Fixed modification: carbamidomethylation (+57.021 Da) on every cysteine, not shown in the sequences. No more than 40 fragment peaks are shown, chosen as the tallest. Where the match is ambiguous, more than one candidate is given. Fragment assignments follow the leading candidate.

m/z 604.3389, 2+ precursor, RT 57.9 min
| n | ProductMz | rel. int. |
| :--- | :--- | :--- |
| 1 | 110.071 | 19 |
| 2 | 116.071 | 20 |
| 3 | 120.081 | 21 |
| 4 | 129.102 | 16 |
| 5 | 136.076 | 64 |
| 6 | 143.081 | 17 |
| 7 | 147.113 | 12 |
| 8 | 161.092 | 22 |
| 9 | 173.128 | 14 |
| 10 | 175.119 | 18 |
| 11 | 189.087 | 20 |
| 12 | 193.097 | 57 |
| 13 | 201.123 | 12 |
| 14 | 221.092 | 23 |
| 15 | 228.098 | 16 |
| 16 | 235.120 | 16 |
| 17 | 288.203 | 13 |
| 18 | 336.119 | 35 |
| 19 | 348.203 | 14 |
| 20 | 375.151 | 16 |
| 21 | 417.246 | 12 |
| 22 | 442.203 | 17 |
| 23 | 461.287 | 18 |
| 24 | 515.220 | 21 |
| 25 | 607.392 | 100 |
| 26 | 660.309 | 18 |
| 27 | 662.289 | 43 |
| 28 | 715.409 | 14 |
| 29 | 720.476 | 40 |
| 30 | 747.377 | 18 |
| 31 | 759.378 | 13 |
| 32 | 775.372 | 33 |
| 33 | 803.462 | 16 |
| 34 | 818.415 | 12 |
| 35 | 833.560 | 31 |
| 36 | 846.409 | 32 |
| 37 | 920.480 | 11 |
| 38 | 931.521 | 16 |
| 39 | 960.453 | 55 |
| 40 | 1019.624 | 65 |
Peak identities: 175.119 = y1 | 288.203 = y2 | 803.462 = y7 | 931.521 = y8 | 920.480 = b8 | 136.076 = Y immonium
Best hit: YLQDSIVTIR
Probability: 0.90
Modified residues: none
Elemental formula: C54H90N14O17
Mass error: +2.0 ppm
Share of listed intensity explained: 13%
Bonds covered: 4 of 9
Observed mass: 1206.663 Da
Order not fixed by the main ion series: Y1-L2, D4-T8
Probable second peptide in the scan: STGEILPHLLK, charge 2, m/z 604.36; its peaks: 147.113 = y1 | 189.087 = b2 | 375.151 = b4 | 607.392 = y5 | 720.476 = y6 | 833.560 = y7 | 1019.624 = y9

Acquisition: Proteolytic enzyme: trypsin. Instrument | Orbitrap Exploris 480.